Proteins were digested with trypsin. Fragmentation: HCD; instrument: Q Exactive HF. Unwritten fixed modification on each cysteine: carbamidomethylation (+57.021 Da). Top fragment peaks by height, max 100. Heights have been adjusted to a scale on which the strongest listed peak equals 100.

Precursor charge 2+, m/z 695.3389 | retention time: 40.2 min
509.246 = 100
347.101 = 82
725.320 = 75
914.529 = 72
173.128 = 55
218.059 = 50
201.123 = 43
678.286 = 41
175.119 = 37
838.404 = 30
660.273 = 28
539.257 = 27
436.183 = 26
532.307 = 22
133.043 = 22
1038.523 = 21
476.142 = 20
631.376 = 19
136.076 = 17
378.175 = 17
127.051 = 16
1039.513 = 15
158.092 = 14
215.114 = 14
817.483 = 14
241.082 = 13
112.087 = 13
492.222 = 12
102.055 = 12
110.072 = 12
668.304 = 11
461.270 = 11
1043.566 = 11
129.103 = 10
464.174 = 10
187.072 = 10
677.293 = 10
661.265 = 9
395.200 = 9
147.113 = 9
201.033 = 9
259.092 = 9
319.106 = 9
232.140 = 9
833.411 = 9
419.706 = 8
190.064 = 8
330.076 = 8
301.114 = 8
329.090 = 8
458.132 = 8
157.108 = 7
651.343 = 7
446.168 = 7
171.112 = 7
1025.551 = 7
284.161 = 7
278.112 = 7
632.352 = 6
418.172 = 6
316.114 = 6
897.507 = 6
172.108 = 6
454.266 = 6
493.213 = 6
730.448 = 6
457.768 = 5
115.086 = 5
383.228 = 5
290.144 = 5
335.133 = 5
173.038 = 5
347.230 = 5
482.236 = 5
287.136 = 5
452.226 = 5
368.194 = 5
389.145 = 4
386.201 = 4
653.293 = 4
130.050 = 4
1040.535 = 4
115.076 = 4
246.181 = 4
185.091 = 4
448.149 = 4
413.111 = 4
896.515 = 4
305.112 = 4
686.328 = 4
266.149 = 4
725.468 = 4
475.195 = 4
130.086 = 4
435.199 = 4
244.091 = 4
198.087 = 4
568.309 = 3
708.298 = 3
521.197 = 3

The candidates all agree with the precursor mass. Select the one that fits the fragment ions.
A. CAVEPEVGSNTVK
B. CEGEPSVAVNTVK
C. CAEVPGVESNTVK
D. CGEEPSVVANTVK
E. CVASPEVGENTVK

D

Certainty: 99%
Fragment assignments: 102.06 immonium E, 129.10 y(1)-H2O, 130.09 y(1)-NH3, 133.04 a(1), 147.11 y(1), 190.06 a(2), 218.06 b(2), 246.18 y(2), 266.15 int(PSV-H2O), 284.16 int(PSV), 287.14 int(ANT), 316.11 int(GEE), 319.11 a(3), 329.09 b(3)-H2O, 347.10 b(3), 347.23 y(3), 383.23 int(PSVV), 386.20 int(VANT), 448.15 a(4), 454.27 int(PSVVA), 457.77 y(9) 2+, 458.13 b(4)-H2O, 461.27 y(4), 476.14 b(4), 532.31 y(5), 568.31 int(PSVVAN), 631.38 y(6), 686.33 precursor-H2O 2+, 730.45 y(7), 817.48 y(8), 896.52 y(9)-H2O, 897.51 y(9)-NH3, 914.53 y(9), 1025.55 y(10)-H2O, 1043.57 y(10)